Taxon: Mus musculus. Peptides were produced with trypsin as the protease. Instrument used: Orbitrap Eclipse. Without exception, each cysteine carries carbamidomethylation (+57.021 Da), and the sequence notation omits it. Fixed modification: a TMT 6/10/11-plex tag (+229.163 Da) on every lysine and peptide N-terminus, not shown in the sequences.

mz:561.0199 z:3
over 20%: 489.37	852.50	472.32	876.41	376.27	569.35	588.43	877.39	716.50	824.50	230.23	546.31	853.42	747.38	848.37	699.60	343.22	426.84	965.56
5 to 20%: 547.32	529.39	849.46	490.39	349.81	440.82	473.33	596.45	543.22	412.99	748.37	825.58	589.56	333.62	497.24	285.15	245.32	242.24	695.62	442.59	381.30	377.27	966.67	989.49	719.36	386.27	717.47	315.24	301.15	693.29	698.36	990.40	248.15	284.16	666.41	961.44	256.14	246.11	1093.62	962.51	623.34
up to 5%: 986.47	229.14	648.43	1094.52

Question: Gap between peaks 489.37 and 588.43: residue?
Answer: The gap comes to 99.06. The residue that fits is valine (V), residue mass 99.07.

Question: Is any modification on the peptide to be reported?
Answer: No, none.

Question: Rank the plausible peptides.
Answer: LEPPWIQVLK
Probability correct: 0.99

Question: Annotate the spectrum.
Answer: y1+ (376.27); y2-NH3+ (472.32); y2-NH3+ iso1 (473.33); y2+ (489.37); b3+ (569.35); y3+ (588.43); b4+ (666.41); y4+ (716.50); a5+ (824.50); b5+ (852.50); b6+ (965.56); b7+ (1093.62)

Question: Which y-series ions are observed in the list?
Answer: y1, y2, y3 and y4.

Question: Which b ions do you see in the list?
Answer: b3, b4, b5, b6 and b7.